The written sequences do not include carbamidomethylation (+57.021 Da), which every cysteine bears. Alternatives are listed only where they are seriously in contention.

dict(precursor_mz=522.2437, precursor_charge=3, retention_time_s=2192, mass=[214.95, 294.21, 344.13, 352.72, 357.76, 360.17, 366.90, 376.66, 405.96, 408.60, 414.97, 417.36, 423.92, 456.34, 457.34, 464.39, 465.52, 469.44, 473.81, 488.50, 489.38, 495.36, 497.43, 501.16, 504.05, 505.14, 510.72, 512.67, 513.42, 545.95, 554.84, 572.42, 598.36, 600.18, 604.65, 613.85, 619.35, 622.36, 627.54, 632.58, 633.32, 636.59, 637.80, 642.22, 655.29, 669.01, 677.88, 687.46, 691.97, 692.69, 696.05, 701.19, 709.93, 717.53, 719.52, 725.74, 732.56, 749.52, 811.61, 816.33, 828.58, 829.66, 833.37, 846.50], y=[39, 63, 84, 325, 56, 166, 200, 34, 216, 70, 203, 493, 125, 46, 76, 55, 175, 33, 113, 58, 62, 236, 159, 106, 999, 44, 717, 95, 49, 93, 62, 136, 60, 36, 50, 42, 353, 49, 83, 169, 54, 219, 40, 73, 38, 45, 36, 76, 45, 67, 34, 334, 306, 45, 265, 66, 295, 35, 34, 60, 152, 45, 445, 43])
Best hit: ARFEDLNM[+15.9949]DYFK
How sure: near certain, 99%
Modifications: oxidation on M8; Monoisotopic mass: 1563.7028 Da; Mass error: +4.1 ppm; Bond coverage: 7 of 11; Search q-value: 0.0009; Order not fixed by the main ion series: A1-D5
Labelled peaks:
  294.21 y2
  457.34 y3
  572.42 y4
  719.52 y5
  360.17 y5++
  833.37 y6
  417.36 y6++
  473.81 y7++
  619.35 b5
  732.56 b6
  366.90 b6++
  846.50 b7
  423.92 b7++
  497.43 b8++
  554.84 b9++
  636.59 b10++
  709.93 b11++
  828.58 b7-H2O
  414.97 b7-H2O++
  545.95 b9-H2O++
  627.54 b10-H2O++
  829.66 b7-H2O isotope

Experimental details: Recorded for this sample: organism: Thraustochytrium sp; strain: ATCC 26185; material: cells; treatment: NaCl 0 g/L. For digestion, trypsin was used. Fragmentation technique: CID. Fragment tolerance: 0.5 m/z.